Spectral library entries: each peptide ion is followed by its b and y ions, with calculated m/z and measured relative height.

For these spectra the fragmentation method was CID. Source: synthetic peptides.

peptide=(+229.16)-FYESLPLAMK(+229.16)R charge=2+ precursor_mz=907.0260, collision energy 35
MZ=377.239|INT=24 = b1
MZ=472.799|INT=6 = y6(2+)
MZ=529.341|INT=2 = y7(2+)
MZ=532.377|INT=4 = y2
MZ=540.302|INT=18 = b2
MZ=572.857|INT=13 = y8(2+)
MZ=637.379|INT=1 = y9(2+)
MZ=663.417|INT=8 = y3
MZ=669.345|INT=48 = b3
MZ=718.910|INT=10 = y10(2+)
MZ=734.454|INT=12 = y4
MZ=756.377|INT=43 = b4
MZ=819.970|INT=18 = b10(2+)
MZ=847.539|INT=6 = y5
MZ=869.461|INT=55 = b5
MZ=944.591|INT=100 = y6
MZ=966.513|INT=4 = b6
MZ=1057.675|INT=16 = y7
MZ=1079.597|INT=8 = b7
MZ=1144.707|INT=49 = y8
MZ=1150.635|INT=8 = b8
MZ=1273.750|INT=23 = y9
MZ=1281.675|INT=6 = b9
MZ=1436.813|INT=28 = y10
MZ=1638.933|INT=15 = b10

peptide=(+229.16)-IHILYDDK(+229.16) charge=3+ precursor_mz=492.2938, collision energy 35
MZ=240.660|INT=6 = b2(2+)
MZ=297.202|INT=68 = b3(2+)
MZ=343.254|INT=3 = b1
MZ=353.744|INT=100 = b4(2+)
MZ=376.276|INT=47 = y1
MZ=385.200|INT=18 = y4(2+)
MZ=435.276|INT=30 = b5(2+)
MZ=441.742|INT=13 = y5(2+)
MZ=480.313|INT=73 = b2
MZ=498.284|INT=1 = y6(2+)
MZ=550.303|INT=22 = b7(2+)
MZ=593.397|INT=67 = b3
MZ=606.330|INT=79 = y3
MZ=706.481|INT=31 = b4
MZ=769.393|INT=99 = y4
MZ=882.477|INT=11 = y5

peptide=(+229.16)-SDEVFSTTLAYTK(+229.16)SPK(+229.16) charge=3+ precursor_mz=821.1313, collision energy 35
MZ=317.202|INT=6 = b1
MZ=376.276|INT=27 = y1
MZ=432.229|INT=54 = b2
MZ=459.313|INT=12 = y4(2+)
MZ=473.328|INT=62 = y2
MZ=509.837|INT=25 = y5(2+)
MZ=560.361|INT=56 = y3
MZ=561.272|INT=50 = b3
MZ=591.368|INT=62 = y6(2+)
MZ=626.887|INT=35 = y7(2+)
MZ=660.340|INT=100 = b4
MZ=683.429|INT=23 = y8(2+)
MZ=733.953|INT=15 = y9(2+)
MZ=784.477|INT=21 = y10(2+)
MZ=807.409|INT=46 = b5
MZ=827.993|INT=6 = y11(2+)
MZ=894.441|INT=12 = b6
MZ=901.527|INT=48 = y12(2+)
MZ=917.618|INT=31 = y4
MZ=951.517|INT=67 = b13(2+)
MZ=995.488|INT=90 = b7
MZ=1015.582|INT=77 = y14(2+)
MZ=1018.666|INT=35 = y5
MZ=1043.559|INT=4 = b15(2+)
MZ=1073.096|INT=19 = y15(2+)
MZ=1096.536|INT=12 = b8
MZ=1181.729|INT=33 = y6
MZ=1209.620|INT=12 = b9
MZ=1252.767|INT=25 = y7
MZ=1280.657|INT=21 = b10
MZ=1365.851|INT=6 = y8
MZ=1443.720|INT=8 = b11
MZ=1466.898|INT=2 = y9
MZ=1544.768|INT=4 = b12

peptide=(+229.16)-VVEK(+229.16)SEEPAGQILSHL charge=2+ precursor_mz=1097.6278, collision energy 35
MZ=329.239|INT=2 = b1
MZ=356.193|INT=4 = y3
MZ=428.307|INT=3 = b2
MZ=469.277|INT=5 = y4
MZ=557.350|INT=9 = b3
MZ=582.361|INT=3 = y5
MZ=678.892|INT=2 = b8(2+)
MZ=710.420|INT=1 = y6
MZ=714.411|INT=7 = b9(2+)
MZ=742.922|INT=8 = b10(2+)
MZ=767.441|INT=5 = y7
MZ=806.951|INT=55 = b11(2+)
MZ=819.457|INT=30 = y13(2+)
MZ=838.478|INT=3 = y8
MZ=863.493|INT=61 = b12(2+)
MZ=883.978|INT=2 = y14(2+)
MZ=914.608|INT=14 = b4
MZ=920.035|INT=45 = b13(2+)
MZ=933.512|INT=8 = y15(2+)
MZ=935.531|INT=31 = y9
MZ=963.551|INT=24 = b14(2+)
MZ=1001.640|INT=12 = b5
MZ=1032.080|INT=100 = b15(2+)
MZ=1064.573|INT=6 = y10
MZ=1130.682|INT=60 = b6
MZ=1193.616|INT=2 = y11
MZ=1259.725|INT=65 = b7
MZ=1280.648|INT=7 = y12
MZ=1356.777|INT=2 = b8
MZ=1427.815|INT=10 = b9
MZ=1484.836|INT=5 = b10
MZ=1612.895|INT=12 = b11
MZ=1637.906|INT=6 = y13
MZ=1725.979|INT=13 = b12
MZ=1766.949|INT=2 = y14
MZ=1839.063|INT=14 = b13
MZ=1866.017|INT=3 = y15
MZ=1926.095|INT=7 = b14

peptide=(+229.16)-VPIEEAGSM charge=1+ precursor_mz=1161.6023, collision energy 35
MZ=329.239|INT=11 = b1
MZ=365.149|INT=1 = y4
MZ=426.291|INT=3 = b2
MZ=494.192|INT=4 = y5
MZ=539.375|INT=15 = b3
MZ=623.234|INT=4 = y6
MZ=668.418|INT=39 = b4
MZ=797.461|INT=83 = b5
MZ=833.371|INT=100 = y8
MZ=868.498|INT=71 = b6
MZ=925.519|INT=49 = b7
MZ=1012.551|INT=68 = b8

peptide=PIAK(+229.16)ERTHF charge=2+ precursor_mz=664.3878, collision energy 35
MZ=211.144|INT=1 = b2
MZ=303.145|INT=2 = y2
MZ=404.193|INT=2 = y3
MZ=462.795|INT=4 = b6(2+)
MZ=513.319|INT=6 = b7(2+)
MZ=523.801|INT=4 = y6(2+)
MZ=559.319|INT=34 = y7(2+)
MZ=560.294|INT=23 = y4
MZ=581.848|INT=100 = b8(2+)
MZ=615.861|INT=38 = y8(2+)
MZ=639.439|INT=3 = b4
MZ=689.337|INT=4 = y5
MZ=768.482|INT=16 = b5
MZ=924.583|INT=3 = b6
MZ=1025.630|INT=1 = b7
MZ=1117.632|INT=4 = y7

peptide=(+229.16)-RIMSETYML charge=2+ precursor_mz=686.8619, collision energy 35
MZ=263.142|INT=3 = y2
MZ=359.218|INT=6 = b4(2+)
MZ=386.271|INT=1 = b1
MZ=423.739|INT=6 = b5(2+)
MZ=426.206|INT=4 = y3
MZ=474.263|INT=10 = b6(2+)
MZ=499.355|INT=3 = b2
MZ=555.794|INT=48 = b7(2+)
MZ=621.315|INT=100 = b8(2+)
MZ=630.396|INT=17 = b3
MZ=656.296|INT=2 = y5
MZ=846.471|INT=3 = b5
MZ=947.518|INT=5 = b6
MZ=1110.582|INT=15 = b7
MZ=1241.622|INT=3 = b8

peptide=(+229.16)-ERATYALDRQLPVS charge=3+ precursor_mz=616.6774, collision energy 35
MZ=258.161|INT=8 = b2(2+)
MZ=302.171|INT=16 = y3
MZ=344.203|INT=3 = b4(2+)
MZ=359.213|INT=5 = b1
MZ=415.255|INT=3 = y4
MZ=425.735|INT=8 = b5(2+)
MZ=461.253|INT=16 = b6(2+)
MZ=464.267|INT=13 = y8(2+)
MZ=515.314|INT=3 = b2
MZ=517.795|INT=13 = b7(2+)
MZ=543.314|INT=11 = y5
MZ=575.309|INT=100 = b8(2+)
MZ=581.317|INT=8 = y10(2+)
MZ=586.351|INT=3 = b3
MZ=631.841|INT=11 = y11(2+)
MZ=653.359|INT=18 = b9(2+)
MZ=687.399|INT=13 = b4
MZ=699.415|INT=55 = y6
MZ=717.389|INT=24 = b10(2+)
MZ=745.410|INT=11 = y13(2+)
MZ=773.931|INT=87 = b11(2+)
MZ=814.442|INT=13 = y7
MZ=822.457|INT=8 = b12(2+)
MZ=850.462|INT=5 = b5
MZ=871.991|INT=42 = b13(2+)
MZ=921.499|INT=3 = b6
MZ=927.526|INT=16 = y8
MZ=998.563|INT=5 = y9
MZ=1149.610|INT=5 = b8

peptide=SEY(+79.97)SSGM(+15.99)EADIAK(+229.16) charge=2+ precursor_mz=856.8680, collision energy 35
MZ=376.276|INT=75 = y1
MZ=447.313|INT=100 = y2
MZ=460.112|INT=28 = b3
MZ=511.773|INT=2 = y7(2+)
MZ=540.284|INT=1 = y8(2+)
MZ=547.144|INT=14 = b4
MZ=560.397|INT=49 = y3
MZ=583.800|INT=3 = y9(2+)
MZ=627.316|INT=2 = y10(2+)
MZ=634.176|INT=5 = b5
MZ=675.424|INT=73 = y4
MZ=691.197|INT=3 = b6
MZ=746.461|INT=54 = y5
MZ=748.831|INT=28 = y11(2+)
MZ=813.352|INT=15 = y12(2+)
MZ=838.232|INT=62 = b7
MZ=875.504|INT=35 = y6
MZ=967.275|INT=15 = b8
MZ=1022.539|INT=14 = y7
MZ=1038.312|INT=20 = b9
MZ=1079.560|INT=42 = y8
MZ=1153.339|INT=32 = b10
MZ=1166.592|INT=32 = y9
MZ=1253.625|INT=34 = y10
MZ=1266.423|INT=41 = b11
MZ=1337.460|INT=31 = b12
MZ=1496.654|INT=2 = y11

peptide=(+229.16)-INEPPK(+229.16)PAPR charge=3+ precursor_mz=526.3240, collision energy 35
MZ=272.172|INT=1 = y2
MZ=343.209|INT=4 = y3
MZ=399.263|INT=1 = y5(2+)
MZ=440.262|INT=7 = y4
MZ=447.790|INT=3 = y6(2+)
MZ=457.297|INT=5 = b2
MZ=496.316|INT=100 = y7(2+)
MZ=560.837|INT=3 = y8(2+)
MZ=569.355|INT=26 = b6(2+)
MZ=586.340|INT=50 = b3
MZ=617.882|INT=4 = b7(2+)
MZ=653.400|INT=13 = b8(2+)
MZ=701.927|INT=4 = b9(2+)
MZ=991.625|INT=1 = y7

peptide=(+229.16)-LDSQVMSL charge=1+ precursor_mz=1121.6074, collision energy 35
MZ=343.254|INT=4 = b1
MZ=458.281|INT=36 = b2
MZ=545.313|INT=13 = b3
MZ=673.372|INT=72 = b4
MZ=772.440|INT=100 = b5
MZ=903.481|INT=100 = b6
MZ=990.513|INT=61 = b7

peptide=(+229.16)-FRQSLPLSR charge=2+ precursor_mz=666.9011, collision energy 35
MZ=262.151|INT=10 = y2
MZ=375.235|INT=10 = y3
MZ=377.239|INT=38 = b1
MZ=431.261|INT=14 = b5(2+)
MZ=472.288|INT=57 = y4
MZ=478.785|INT=14 = y8(2+)
MZ=479.787|INT=43 = b6(2+)
MZ=533.340|INT=81 = b2
MZ=536.329|INT=48 = b7(2+)
MZ=579.845|INT=86 = b8(2+)
MZ=585.372|INT=24 = y5
MZ=672.404|INT=14 = y6
MZ=748.430|INT=19 = b4
MZ=800.462|INT=86 = y7
MZ=861.514|INT=67 = b5
MZ=956.564|INT=14 = y8
MZ=958.567|INT=14 = b6
MZ=1071.651|INT=33 = b7
MZ=1158.683|INT=100 = b8